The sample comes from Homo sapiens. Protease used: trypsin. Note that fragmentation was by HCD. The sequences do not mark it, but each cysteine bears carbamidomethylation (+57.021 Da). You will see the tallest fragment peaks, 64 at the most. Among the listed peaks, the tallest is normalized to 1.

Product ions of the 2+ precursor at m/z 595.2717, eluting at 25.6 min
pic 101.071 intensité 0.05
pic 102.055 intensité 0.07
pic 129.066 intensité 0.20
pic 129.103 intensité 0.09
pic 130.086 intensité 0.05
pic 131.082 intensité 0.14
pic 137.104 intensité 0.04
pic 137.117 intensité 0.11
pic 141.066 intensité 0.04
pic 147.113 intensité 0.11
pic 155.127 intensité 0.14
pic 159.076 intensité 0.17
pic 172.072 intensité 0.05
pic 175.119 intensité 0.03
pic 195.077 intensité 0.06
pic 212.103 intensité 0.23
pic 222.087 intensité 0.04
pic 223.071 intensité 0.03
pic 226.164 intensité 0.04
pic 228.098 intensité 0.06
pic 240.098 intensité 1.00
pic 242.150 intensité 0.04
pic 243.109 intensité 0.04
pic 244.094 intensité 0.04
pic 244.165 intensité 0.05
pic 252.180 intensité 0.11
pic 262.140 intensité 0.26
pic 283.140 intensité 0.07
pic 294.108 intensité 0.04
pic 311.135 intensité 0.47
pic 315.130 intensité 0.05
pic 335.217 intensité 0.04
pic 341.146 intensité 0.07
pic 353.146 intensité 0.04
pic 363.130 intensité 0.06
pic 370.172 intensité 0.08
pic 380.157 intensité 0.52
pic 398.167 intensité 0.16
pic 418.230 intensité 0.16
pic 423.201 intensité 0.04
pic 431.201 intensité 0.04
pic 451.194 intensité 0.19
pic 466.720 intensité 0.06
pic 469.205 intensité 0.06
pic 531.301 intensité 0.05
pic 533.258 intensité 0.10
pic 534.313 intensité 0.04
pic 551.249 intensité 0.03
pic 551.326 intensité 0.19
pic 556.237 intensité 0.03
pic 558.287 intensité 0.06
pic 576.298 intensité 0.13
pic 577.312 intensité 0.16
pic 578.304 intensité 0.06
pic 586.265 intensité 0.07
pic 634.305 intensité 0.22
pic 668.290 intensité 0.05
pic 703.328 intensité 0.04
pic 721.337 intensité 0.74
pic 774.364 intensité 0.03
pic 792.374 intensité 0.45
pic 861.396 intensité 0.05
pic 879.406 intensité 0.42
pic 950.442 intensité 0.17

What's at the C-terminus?
K, that is, lysine.

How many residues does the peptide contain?
Peptide length = 12 residues.

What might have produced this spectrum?
- (pyro)-QQASASTDGVDK (0.99)

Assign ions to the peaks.
101.071,imm(Q)
129.103,y1-H2O
130.086,y1-NH3
131.082,internal-AS-CO
141.066,internal-AS-H2O
147.113,y1
159.076,internal-AS
212.103,a2
222.087,b2-H2O
223.071,b2-NH3
240.098,b2
262.140,y2
283.140,a3
294.108,b3-NH3
311.135,b3
370.172,a4
380.157,b4-H2O
398.167,b4
418.230,y4
431.201,y9-H2O++
451.194,b5-H2O
466.720,y10-H2O++
469.205,b5
533.258,y5
556.237,b6
586.265,p-H2O++
634.305,y6
703.328,y7-H2O
721.337,y7
774.364,y8-H2O
792.374,y8
861.396,y9-H2O
879.406,y9
950.442,y10

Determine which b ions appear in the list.
b2, b3, b4, b5 and b6.

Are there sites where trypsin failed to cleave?
The peptide contains none.